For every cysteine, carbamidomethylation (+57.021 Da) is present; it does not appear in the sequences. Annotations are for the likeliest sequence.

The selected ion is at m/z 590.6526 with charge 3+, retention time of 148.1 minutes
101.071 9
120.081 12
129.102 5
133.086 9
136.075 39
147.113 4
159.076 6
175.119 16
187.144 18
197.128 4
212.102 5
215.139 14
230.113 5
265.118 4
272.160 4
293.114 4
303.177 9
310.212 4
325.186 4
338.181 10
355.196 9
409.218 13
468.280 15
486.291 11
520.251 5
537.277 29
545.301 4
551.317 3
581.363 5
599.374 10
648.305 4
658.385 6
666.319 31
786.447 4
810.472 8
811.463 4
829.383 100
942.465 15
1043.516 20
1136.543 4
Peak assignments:
175.119 y1
338.181 y2
409.218 y3
537.277 y4
666.319 y5
829.383 y6
942.465 y7
1043.516 y8
159.076 b2
272.160 b3
486.291 b5
599.374 b6
520.251 y4-NH3
648.305 y5-H2O
355.196 b4-H2O
468.280 b5-H2O
581.363 b6-H2O
810.472 b8-H2O
187.144 int LT-CO
197.128 int LT-H2O
212.102 int QT-H2O
215.139 int LT
230.113 int QT
265.118 int YE-CO
293.114 int YE
101.071 imm(Q)
136.075 imm(Y)
Peptide: TGLTLLQTIYEQAYR
Estimated confidence: 99%
Not ruled out: none
Modified residues: none; Chemical formula: C80H128N20O25; Error: +0.0 ppm; Backbone bonds with an ion: 12 of 14; Residues the ladder does not order: T1-G2, T4-L5

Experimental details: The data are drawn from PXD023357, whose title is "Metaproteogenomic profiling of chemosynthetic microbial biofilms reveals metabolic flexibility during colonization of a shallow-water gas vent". Sample conditions: organism: microbial mat metagenome (Epsilon- and Gammaproteobacteria); material: filamentous microbial biofilm; setting: shallow-water marine gas vent, about 3 m depth; extract: total protein, Laemmli buffer and urea, in-gel trypsin digest; method: label-free nanoLC-MS/MS, C18, Q Exactive HF, data-dependent acquisition. The peptides result from digestion with trypsin.